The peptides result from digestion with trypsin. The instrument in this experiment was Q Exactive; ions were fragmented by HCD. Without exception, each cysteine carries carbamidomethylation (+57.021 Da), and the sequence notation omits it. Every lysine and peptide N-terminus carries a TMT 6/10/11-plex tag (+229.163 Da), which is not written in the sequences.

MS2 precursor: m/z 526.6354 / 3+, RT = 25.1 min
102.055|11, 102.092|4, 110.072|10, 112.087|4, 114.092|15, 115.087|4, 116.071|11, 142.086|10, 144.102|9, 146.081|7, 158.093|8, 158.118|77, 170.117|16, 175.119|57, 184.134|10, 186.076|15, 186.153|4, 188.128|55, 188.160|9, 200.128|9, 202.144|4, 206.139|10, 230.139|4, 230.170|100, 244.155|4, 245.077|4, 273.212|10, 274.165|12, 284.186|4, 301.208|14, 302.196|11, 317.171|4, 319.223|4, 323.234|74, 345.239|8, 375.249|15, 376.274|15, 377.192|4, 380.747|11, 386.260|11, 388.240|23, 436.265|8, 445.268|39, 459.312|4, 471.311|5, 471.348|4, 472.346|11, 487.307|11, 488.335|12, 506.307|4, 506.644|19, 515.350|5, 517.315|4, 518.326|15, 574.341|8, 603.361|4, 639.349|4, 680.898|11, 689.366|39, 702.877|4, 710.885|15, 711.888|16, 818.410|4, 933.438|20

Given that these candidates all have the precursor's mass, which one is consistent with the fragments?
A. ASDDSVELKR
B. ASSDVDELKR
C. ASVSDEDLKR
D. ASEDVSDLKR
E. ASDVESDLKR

Pick C, ASVSDEDLKR.

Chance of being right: 99%
Peak labels:
| m/z | ion |
|---|---|
| 230.170 | intact tag |
| 323.234 | y3++ |
| 175.119 | y1 |
| 445.268 | y5++ |
| 689.366 | b5 |
| 388.240 | b2 |
| 933.438 | b7 |
| 301.208 | b1 |
| 380.747 | y4++ |
| 487.307 | b3 |
| 102.055 | imm E |
| 273.212 | a1 |
| 574.341 | b4 |
| 158.093 | y1-NH3 |
| 436.265 | y5-H2O++ |
| 515.350 | y2-NH3 |
| 112.087 | imm R-NH3 |
| 639.349 | y9++ |
| 818.410 | b6 |
| 459.312 | a3 |